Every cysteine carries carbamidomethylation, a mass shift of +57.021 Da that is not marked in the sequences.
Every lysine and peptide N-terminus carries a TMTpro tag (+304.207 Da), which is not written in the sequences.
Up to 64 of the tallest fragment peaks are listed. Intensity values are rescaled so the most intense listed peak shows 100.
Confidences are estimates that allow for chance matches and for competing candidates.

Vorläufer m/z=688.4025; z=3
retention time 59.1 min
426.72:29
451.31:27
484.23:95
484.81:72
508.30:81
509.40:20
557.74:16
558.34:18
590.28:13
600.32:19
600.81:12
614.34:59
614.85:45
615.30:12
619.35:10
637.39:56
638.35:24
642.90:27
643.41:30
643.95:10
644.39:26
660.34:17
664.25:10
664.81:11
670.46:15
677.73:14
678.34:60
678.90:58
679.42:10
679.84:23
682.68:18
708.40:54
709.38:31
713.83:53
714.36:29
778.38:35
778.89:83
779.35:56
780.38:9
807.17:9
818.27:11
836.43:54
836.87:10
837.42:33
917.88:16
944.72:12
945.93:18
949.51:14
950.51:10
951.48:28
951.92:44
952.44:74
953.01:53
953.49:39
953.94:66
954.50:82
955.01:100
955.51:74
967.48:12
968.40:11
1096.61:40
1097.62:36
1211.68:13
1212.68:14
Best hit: KDDFLGAAEGK
Match confidence: almost certain
Molecular formula: C74[13C]21H154N16[15N]6O27
Precursor mass error: -1.1 ppm
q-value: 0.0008
From protein: Cell division cycle-associated protein 2 (CDCA2, Q69YH5)
Location: 766-776
Protein's organism: Homo sapiens
Observed mass: 2062.186 Da
Stretches of unproven order: K1-D2
Fragment ions:
426.72:29 b2^2
451.31:27 y1
484.23:95 b3^2
484.81:72 ?
508.30:81 y2
509.40:20 y2 13C
557.74:16 b4^2
558.34:18 ?
590.28:13 ?
600.32:19 ?
600.81:12 ?
614.34:59 b5^2
614.85:45 ?
615.30:12 ?
619.35:10 y3-H2O
637.39:56 y3
638.35:24 y3 13C
642.90:27 b6^2
643.41:30 ?
643.95:10 ?
644.39:26 ?
660.34:17 ?
664.25:10 ?
664.81:11 ?
670.46:15 ?
677.73:14 ?
678.34:60 b7^2
678.90:58 ?
679.42:10 ?
679.84:23 ?
682.68:18 precursor-H2O^3
708.40:54 y4
709.38:31 y4 13C
713.83:53 b8^2
714.36:29 ?
778.38:35 ?
778.89:83 b9^2
779.35:56 y5
780.38:9 y5 13C
807.17:9 b10^2
818.27:11 ?
836.43:54 y6
836.87:10 ?
837.42:33 ?
917.88:16 ?
944.72:12 ?
945.93:18 ?
949.51:14 y7
950.51:10 ?
951.48:28 ?
951.92:44 ?
952.44:74 ?
953.01:53 ?
953.49:39 ?
953.94:66 ?
954.50:82 ?
955.01:100 ?
955.51:74 ?
967.48:12 b3
968.40:11 ?
1096.61:40 y8
1097.62:36 ?
1211.68:13 y9
1212.68:14 ?

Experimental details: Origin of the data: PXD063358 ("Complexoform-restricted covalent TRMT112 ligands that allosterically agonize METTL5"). Sample origin: Homo sapiens. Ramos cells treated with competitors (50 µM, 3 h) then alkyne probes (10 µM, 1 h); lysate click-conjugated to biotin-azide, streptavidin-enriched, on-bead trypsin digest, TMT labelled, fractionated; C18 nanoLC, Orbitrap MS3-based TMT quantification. Sample conditions: strain: Ramos; material: cells; extract: streptavidin enrichment of probe-labelled proteins (protein-directed ABPP); method: TMT multiplex, MS3, Orbitrap; multiplexed conditions: DMSO or competitors FWG-1A, FWG-1B, FWG-2A, FWG-2B (50 µM, 3 h) followed by alkyne probes FWG-3A, FWG-3B, FWG-4A, FWG-4B (10 µM, 1 h); fraction: 07. The peptides come from proteins digested with trypsin. Fragmentation used: CID. Fragments were measured at unit resolution, so match them within 0.5 m/z.